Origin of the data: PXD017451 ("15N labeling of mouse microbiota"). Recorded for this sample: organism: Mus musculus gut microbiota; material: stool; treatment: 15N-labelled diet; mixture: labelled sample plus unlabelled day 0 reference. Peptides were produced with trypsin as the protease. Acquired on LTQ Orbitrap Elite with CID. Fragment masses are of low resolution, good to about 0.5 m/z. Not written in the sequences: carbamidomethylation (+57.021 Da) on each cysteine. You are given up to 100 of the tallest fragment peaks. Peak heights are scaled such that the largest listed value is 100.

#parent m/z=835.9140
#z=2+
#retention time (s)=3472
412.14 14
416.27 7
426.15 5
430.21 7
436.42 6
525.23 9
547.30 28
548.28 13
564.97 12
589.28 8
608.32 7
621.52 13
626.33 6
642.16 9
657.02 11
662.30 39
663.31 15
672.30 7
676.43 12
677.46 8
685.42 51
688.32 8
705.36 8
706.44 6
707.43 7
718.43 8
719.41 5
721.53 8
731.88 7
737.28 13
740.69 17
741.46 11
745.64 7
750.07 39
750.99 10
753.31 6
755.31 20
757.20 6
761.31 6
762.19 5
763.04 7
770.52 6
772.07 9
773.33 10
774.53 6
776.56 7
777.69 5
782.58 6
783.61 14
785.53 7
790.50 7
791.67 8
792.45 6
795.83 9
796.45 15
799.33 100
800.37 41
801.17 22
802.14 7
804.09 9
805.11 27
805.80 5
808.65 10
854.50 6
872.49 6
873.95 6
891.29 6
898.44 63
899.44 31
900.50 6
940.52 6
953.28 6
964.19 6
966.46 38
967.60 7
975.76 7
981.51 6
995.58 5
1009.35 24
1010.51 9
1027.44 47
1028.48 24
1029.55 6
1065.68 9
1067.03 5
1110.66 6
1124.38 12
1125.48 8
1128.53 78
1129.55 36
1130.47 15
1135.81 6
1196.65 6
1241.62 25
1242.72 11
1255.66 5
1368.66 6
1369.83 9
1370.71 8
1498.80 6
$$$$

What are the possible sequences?
TAEGALTEVHDMLQR
Confidence: 0.99

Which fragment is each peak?
412.14 b5-18 | 416.27 y3 | 430.21 b5 | 525.23 b6-18 | 547.30 y4 | 548.28 y4 iso1 | 564.97 y9^2 | 621.52 y10^2 | 626.33 b7-18 | 657.02 y11^2 | 662.30 y5 | 663.31 y5 iso1 | 685.42 y12^2 | 750.07 y13^2 | 755.31 b8-18 | 773.33 b8 | 774.53 b8 iso1 | 799.33 y6 | 800.37 y6 iso1 | 854.50 b9-18 | 872.49 b9 | 898.44 y7 | 899.44 y7 iso1 | 981.51 a10 | 1027.44 y8 | 1028.48 y8 iso1 | 1124.38 b11 | 1125.48 b11 iso1 | 1128.53 y9 | 1129.55 y9 iso1 | 1241.62 y10 | 1242.72 y10 iso1 | 1255.66 b12 | 1368.66 b13 | 1498.80 y13